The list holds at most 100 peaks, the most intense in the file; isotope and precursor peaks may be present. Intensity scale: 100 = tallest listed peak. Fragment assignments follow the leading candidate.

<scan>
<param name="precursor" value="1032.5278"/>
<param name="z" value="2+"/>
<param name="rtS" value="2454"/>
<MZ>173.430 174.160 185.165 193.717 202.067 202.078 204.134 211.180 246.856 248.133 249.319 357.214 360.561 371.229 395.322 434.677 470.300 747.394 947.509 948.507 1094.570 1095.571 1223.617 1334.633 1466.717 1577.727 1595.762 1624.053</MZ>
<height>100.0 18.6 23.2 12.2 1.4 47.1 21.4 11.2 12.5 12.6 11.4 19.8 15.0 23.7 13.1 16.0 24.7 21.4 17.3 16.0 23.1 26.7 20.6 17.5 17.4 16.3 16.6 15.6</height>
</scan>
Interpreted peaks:
204.134 → y2
747.394 → y7
947.509 → y9
1094.570 → y10
1223.617 → y11
1466.717 → y13
371.229 → b4
470.300 → b5
1334.633 → y12-NH3
1577.727 → y14-NH3
185.165 → a2
948.507 → y9 isotope
1095.571 → y10 isotope
Suggested sequence: VITGVQDQEFTVTDVVEGK (strong)
Error: -0.6 ppm
Bonds covered: 8 of 18
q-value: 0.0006
Neutral mass: 2063.041 Da

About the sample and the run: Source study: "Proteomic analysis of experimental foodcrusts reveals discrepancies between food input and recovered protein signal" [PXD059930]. Proteins were cut into peptides with trypsin. Instrument: Orbitrap Fusion (fragmentation by HCD).